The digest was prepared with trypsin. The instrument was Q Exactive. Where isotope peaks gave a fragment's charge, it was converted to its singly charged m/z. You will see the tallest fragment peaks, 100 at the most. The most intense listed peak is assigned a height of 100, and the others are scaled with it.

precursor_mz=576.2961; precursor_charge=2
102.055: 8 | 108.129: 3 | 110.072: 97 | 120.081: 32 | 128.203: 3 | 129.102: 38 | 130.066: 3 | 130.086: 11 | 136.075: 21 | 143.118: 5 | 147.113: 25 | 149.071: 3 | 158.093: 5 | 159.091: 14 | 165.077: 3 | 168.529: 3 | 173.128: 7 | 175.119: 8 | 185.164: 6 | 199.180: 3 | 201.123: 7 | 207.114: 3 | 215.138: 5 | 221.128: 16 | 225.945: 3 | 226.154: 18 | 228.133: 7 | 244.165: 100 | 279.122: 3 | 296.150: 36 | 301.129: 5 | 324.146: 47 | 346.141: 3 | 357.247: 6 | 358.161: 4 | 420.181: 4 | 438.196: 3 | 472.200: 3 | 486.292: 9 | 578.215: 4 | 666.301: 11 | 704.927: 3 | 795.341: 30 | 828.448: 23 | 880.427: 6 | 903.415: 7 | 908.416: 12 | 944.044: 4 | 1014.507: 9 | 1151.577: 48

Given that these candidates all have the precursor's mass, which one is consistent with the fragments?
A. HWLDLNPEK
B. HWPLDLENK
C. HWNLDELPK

The answer is C.

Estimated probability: 0.99
Peak identities:
102.055 E immonium
110.072 H immonium
129.102 y1-H2O
130.086 y1-NH3
147.113 y1
159.091 W immonium
226.154 y2-H2O
228.133 int NL
244.165 y2
296.150 a2
301.129 int WN
324.146 b2
357.247 y3
358.161 int LDE
420.181 b3-H2O
438.196 b3
472.200 int NLDE
486.292 y4
666.301 b5
795.341 b6
828.448 y7
880.427 a7
908.416 b7
1014.507 y8
1151.577 parent